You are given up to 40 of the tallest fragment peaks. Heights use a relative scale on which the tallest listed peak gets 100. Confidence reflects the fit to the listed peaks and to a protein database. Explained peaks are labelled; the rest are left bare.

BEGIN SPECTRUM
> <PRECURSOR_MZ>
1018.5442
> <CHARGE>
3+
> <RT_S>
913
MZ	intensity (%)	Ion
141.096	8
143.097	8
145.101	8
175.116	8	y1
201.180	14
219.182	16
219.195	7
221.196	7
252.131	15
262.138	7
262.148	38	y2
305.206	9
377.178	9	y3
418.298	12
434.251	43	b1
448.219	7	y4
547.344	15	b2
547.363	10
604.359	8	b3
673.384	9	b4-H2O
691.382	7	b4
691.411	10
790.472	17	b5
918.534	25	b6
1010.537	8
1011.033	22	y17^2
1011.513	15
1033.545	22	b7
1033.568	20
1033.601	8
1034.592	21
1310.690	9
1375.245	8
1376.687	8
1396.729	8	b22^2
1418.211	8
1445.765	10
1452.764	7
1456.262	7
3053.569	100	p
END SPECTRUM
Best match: [+304.2054]-EIGSVQDPATAAASQANK[+304.2054]EEADSR
How sure: 90%
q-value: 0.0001
Order not shown by the fragments: P8-E20

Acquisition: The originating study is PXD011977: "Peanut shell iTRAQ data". organism=Arachis hypogaea. The proteins were cleaved with trypsin. The instrument was TripleTOF 5600.